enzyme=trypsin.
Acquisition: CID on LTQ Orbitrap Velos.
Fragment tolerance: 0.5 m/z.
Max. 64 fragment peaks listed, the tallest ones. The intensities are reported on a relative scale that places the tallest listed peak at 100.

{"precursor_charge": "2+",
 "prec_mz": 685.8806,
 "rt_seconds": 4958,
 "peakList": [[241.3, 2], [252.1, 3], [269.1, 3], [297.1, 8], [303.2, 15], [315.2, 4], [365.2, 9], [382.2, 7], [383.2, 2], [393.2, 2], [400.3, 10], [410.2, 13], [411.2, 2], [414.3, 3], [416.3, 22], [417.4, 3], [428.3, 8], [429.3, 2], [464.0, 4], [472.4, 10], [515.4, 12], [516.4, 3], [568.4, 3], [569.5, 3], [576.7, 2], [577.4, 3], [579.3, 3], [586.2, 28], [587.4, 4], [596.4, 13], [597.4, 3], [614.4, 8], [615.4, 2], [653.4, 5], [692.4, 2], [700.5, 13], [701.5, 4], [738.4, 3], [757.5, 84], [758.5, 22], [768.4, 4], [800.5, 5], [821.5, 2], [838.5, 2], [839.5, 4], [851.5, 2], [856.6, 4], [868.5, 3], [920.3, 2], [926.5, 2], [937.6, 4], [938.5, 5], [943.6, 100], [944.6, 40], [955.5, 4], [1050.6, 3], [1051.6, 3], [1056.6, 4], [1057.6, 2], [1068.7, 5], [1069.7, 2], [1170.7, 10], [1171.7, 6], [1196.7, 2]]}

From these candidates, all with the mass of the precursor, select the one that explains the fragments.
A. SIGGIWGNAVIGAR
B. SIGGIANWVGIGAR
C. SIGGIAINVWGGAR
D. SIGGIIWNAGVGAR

A, peptide SIGGIWGNAVIGAR.

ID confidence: 99%
Marked peaks: 297.1: b4-H2O; 303.2: y3; 315.2: b4; 400.3: a5; 410.2: b5-H2O; 411.2: b5-H2O iso1; 416.3: y4; 417.4: y4 iso1; 428.3: b5; 429.3: b5 iso1; 472.4: y9^2; 515.4: y5; 516.4: y5 iso1; 568.4: y6-H2O; 569.5: y6-NH3; 596.4: b6-H2O; 614.4: b6; 615.4: b6 iso1; 653.4: b7-H2O; 700.5: y7; 701.5: y7 iso1; 757.5: y8; 758.5: y8 iso1; 768.4: b8-NH3; 838.5: b9-H2O; 839.5: b9-NH3; 856.6: b9; 926.5: y9-NH3; 937.6: b10-H2O; 938.5: b10-NH3; 943.6: y9; 944.6: y9 iso1; 955.5: b10; 1050.6: b11-H2O; 1056.6: y10; 1057.6: y10 iso1; 1068.7: b11; 1069.7: b11 iso1; 1170.7: y12; 1171.7: y12 iso1; 1196.7: b13